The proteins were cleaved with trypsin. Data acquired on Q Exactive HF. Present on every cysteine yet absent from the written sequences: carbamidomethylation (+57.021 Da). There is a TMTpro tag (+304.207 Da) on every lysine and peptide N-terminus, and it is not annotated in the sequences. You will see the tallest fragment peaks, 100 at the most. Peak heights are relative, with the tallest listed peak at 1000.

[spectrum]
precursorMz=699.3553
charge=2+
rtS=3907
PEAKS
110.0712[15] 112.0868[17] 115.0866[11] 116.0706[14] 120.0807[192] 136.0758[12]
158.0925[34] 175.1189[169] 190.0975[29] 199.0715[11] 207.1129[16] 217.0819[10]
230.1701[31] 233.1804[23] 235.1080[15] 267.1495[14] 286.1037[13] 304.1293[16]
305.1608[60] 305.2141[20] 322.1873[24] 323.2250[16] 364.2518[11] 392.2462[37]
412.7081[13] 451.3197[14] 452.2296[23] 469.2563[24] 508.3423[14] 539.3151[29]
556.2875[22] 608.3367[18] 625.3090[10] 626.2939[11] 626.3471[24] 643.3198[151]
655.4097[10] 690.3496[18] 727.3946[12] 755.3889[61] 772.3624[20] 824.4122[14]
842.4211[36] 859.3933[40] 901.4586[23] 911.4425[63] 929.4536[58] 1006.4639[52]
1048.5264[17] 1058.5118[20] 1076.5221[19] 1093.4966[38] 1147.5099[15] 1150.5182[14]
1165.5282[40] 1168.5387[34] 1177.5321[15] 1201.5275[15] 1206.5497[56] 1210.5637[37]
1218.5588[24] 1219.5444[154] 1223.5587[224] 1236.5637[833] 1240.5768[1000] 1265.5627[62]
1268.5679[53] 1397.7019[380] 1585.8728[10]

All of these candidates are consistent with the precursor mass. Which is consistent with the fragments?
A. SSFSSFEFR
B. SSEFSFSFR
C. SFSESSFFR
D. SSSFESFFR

Selected: C, SFSESSFFR. Matched b and y ion counts: 7 for A, 9 for B, 15 for C and 9 for D.

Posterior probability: 99%
What each peak is:
R-NH3 immonium: 112.0868
F immonium: 120.0807
y1-NH3: 158.0925
y1: 175.1189
y2-NH3: 305.1608
tag ion: 305.2141
y2: 322.1873
a1: 364.2518
b1: 392.2462
y3-NH3: 452.2296
y3: 469.2563
b2: 539.3151
y4: 556.2875
b3-H2O: 608.3367
y5-H2O: 625.3090
y5-NH3: 626.2939
b3: 626.3471
y5: 643.3198
precursor-H2O^2: 690.3496
a4: 727.3946
b4: 755.3889
y6: 772.3624
b5-H2O: 824.4122
b5: 842.4211
y7: 859.3933
a6: 901.4586
b6-H2O: 911.4425
b6: 929.4536
y8: 1006.4639
a7: 1048.5264
b7-H2O: 1058.5118
b7: 1076.5221
precursor: 1397.7019